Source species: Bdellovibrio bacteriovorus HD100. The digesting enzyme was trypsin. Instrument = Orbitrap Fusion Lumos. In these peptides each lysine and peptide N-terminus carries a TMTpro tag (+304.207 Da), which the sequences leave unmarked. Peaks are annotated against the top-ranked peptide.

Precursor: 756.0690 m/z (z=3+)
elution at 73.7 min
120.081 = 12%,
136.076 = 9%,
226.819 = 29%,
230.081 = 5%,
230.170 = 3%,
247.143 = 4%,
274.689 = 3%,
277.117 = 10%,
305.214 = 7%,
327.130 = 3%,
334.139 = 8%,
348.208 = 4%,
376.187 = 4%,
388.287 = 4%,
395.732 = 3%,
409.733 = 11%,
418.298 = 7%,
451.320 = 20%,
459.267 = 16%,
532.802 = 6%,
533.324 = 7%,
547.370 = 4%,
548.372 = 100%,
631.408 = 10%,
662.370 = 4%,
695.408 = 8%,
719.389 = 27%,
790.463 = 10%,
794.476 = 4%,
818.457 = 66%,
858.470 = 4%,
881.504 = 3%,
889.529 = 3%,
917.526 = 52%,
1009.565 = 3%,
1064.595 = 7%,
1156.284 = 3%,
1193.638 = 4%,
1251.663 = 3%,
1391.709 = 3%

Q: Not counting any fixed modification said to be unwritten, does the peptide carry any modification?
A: Yes. To be listed: oxidation on M13.

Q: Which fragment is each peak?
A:
120.081  imm F
136.076  imm Y
247.143  int VF
274.689  y2^2+
277.117  int FE
305.214  tag ion
334.139  int FEG
348.208  y3^2+
376.187  int VFE
418.298  b1
451.320  y1
533.324  b2
548.372  y2
631.408  y3-CH4SO
662.370  b3
695.408  y3
719.389  b4
790.463  a5
794.476  y4-CH4SO
818.457  b5
858.470  y4
881.504  y5-CH4SO
889.529  a6
917.526  b6
1009.565  y7-CH4SO
1064.595  b7
1193.638  b8

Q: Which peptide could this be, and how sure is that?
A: IDEGVVFEGASYM(+15.99)PK
Estimated confidence: confident
Lower-ranked matches: none

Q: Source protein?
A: Cell shape determination protein CcmA (Bd3904, Q6MGM1), residues 106 to 120.

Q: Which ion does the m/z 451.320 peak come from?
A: Peak at m/z 451.320, assigned y1: the last residue (K), charge 1+.

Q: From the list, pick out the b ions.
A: b1, b2, b3, b4, b5, b6, b7 and b8.